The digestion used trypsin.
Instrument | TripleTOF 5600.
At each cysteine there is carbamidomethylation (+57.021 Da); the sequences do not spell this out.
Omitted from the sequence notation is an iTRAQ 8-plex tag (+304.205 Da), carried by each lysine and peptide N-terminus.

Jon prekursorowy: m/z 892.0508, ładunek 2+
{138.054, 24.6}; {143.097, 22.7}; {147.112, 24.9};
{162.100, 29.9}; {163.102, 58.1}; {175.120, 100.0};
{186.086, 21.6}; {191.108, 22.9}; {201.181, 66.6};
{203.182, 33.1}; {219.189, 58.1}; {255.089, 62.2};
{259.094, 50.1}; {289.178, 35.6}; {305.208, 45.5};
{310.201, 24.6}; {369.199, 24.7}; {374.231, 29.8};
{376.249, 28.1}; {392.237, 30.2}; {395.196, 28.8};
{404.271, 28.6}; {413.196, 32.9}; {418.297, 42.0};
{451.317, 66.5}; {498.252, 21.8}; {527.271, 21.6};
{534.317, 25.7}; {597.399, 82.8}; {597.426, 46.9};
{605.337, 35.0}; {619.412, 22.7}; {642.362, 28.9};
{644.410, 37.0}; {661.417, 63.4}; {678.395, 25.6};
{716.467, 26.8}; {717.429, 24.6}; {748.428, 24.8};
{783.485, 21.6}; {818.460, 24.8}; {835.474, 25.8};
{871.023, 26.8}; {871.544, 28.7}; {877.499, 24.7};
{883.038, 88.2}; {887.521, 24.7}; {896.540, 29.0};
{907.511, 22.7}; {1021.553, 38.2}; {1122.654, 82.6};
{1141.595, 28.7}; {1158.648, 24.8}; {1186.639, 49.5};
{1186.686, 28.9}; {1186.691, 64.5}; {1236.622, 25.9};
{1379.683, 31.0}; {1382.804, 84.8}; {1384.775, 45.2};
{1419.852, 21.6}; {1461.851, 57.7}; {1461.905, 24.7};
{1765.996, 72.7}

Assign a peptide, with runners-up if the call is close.
SLRPELGEPVILR
Est. probability: 0.99
Other contenders: none

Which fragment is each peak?
175.12 y1, 392.24 y7 2+, 597.40 y5, 642.36 b9 2+, 644.41 b3-NH3, 661.42 b3, 748.43 b11 2+, 783.49 y7, 883.04 parent-H2O 2+, 887.52 b5, 896.54 y8, 1122.65 y10, 1186.69 b8, 1382.80 b10